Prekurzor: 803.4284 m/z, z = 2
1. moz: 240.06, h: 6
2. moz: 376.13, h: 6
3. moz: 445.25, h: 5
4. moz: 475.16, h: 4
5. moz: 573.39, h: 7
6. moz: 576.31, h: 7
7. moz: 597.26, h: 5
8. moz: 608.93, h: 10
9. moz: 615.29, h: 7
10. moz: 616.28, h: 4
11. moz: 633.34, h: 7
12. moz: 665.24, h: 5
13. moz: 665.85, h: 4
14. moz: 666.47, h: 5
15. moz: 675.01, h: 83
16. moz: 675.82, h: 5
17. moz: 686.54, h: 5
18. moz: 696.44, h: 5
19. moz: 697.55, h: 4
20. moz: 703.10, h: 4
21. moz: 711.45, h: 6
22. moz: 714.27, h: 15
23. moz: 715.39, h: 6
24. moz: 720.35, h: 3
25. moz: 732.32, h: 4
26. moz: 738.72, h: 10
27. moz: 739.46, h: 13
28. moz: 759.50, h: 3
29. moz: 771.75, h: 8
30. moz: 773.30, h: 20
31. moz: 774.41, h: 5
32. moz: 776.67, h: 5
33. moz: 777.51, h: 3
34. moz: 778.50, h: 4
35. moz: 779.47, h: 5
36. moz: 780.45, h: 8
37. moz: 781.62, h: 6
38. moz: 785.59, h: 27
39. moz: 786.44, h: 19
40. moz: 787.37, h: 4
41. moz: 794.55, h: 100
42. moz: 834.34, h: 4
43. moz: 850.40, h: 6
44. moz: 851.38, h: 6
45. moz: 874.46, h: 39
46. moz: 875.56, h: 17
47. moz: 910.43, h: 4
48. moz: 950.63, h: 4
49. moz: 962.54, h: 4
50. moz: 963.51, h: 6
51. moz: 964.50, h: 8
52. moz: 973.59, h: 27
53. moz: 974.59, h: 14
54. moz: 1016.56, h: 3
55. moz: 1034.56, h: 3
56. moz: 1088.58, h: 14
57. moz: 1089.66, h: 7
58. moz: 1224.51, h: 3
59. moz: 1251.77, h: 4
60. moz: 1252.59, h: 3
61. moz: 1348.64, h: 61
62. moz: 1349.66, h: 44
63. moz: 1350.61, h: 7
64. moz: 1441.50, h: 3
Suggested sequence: EKPYDVTSLQNALK 0.99
Mods: none
Backbone bonds with an ion: 10 of 13
Matched peaks: 445.25 y4 | 573.39 y5 | 686.54 y6 | 773.30 y7 | 874.46 y8 | 973.59 y9 | 1088.58 y10 | 1251.77 y11 | 1348.64 y12 | 675.01 y12^2 | 738.72 y13^2 | 633.34 b5 | 732.32 b6 | 240.06 b2-H2O | 615.29 b5-H2O | 714.27 b6-H2O | 1016.56 b9-NH3 | 794.55 precursor-H2O^2 | 774.41 y7 M+1 | 875.56 y8 M+1 | 974.59 y9 M+1 | 1089.66 y10 M+1 | 1252.59 y11 M+1 | 1349.66 y12 M+1

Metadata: Enzyme: trypsin. Measured on LTQ Orbitrap Velos (CID). Expect fragment mass errors of up to 0.5 m/z.